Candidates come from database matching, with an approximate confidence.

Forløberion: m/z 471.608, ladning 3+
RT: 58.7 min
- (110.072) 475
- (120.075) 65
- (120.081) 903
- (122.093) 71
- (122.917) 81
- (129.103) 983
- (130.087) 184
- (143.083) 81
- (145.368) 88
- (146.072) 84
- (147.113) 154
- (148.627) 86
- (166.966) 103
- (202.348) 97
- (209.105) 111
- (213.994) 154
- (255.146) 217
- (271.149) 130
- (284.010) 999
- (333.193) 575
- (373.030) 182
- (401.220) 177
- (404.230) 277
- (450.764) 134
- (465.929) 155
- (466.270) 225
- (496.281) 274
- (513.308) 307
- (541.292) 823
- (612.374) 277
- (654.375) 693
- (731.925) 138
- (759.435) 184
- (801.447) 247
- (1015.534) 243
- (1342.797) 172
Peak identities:
mz,ion
147.113,y1
333.193,y2
404.230,y3
541.292,y4
271.149,y4(2+)
654.375,y5
801.447,y6
401.220,y6(2+)
450.764,y7(2+)
1015.534,y8
513.308,b5
612.374,b6
759.435,b7
129.103,y1-H2O
130.087,y1-NH3
496.281,b5-NH3
465.929,p-NH3(3+)
209.105,internal HA
110.072,Imm-H
120.081,Imm-F
Plausible peptides: {"KGVIDVFLHAWK": 0.99}
Elemental formula: C69H105N17O15
Theoretical neutral mass: 1411.7976 Da
Species: Homo sapiens
Neutral mass: 1411.802 Da

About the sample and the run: Sample source (organism): Homo sapiens. Fragmentation type: HCD.